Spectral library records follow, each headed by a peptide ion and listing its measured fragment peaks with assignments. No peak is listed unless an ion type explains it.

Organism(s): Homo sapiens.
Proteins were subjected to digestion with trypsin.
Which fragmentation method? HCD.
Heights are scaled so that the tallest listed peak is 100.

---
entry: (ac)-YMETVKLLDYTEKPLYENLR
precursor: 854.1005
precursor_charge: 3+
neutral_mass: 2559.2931
mz_array: [136.076, 175.118, 183.149, 211.144, 402.245, 452.748, 516.794, 531.285, 694.352, 713.372, 807.434, 848.103, 848.420, 887.452, 904.488, 1020.536, 1032.585, 1135.564, 1161.613, 1298.636, 1399.671, 1528.720, 1656.793]
intensity_array: [5, 3, 3, 3, 4, 9, 6, 3, 10, 8, 6, 4, 4, 3, 100, 6, 7, 24, 4, 6, 5, 15, 3]
assignment: ["immonium Y", "y1", "internal PL-CO", "internal PL", "y3", "y7^2+", "y8^2+", "y4", "y5", "y11^2+", "y6", "p-H2O^3+", "p-NH3^3+", "y7-NH3", "y7", "b8", "y8", "b9", "y9", "b10", "b11", "b12", "b13"]
Estimated probability: 90%

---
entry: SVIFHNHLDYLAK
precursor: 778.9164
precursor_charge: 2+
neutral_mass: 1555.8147
mz_array: [110.071, 120.081, 129.102, 130.086, 136.075, 147.113, 159.113, 187.107, 200.139, 218.150, 252.110, 285.134, 300.191, 331.234, 494.297, 532.269, 555.788, 584.319, 609.322, 613.800, 614.303, 629.323, 685.863, 698.367, 770.406, 859.465, 973.511, 1063.531, 1110.559, 1226.598, 1257.630]
intensity_array: [38, 30, 100, 30, 25, 52, 41, 57, 14, 59, 12, 8, 35, 15, 29, 51, 22, 10, 12, 30, 32, 19, 19, 9, 9, 15, 22, 20, 17, 12, 13]
assignment: ["immonium H", "immonium F", "y1-H2O", "y1-NH3", "immonium Y", "y1", "a2", "b2", "y2-H2O", "y2", "internal HN", "internal FH", "b3", "y3", "y4", "b9^2+", "y9^2+", "b5", "y5", "b10^2+", "b10^2+ iso1", "y10^2+", "y11^2+", "b6", "p-NH3^2+", "y7", "y8", "b9", "y9", "b10", "y10"]
Estimated probability: 99%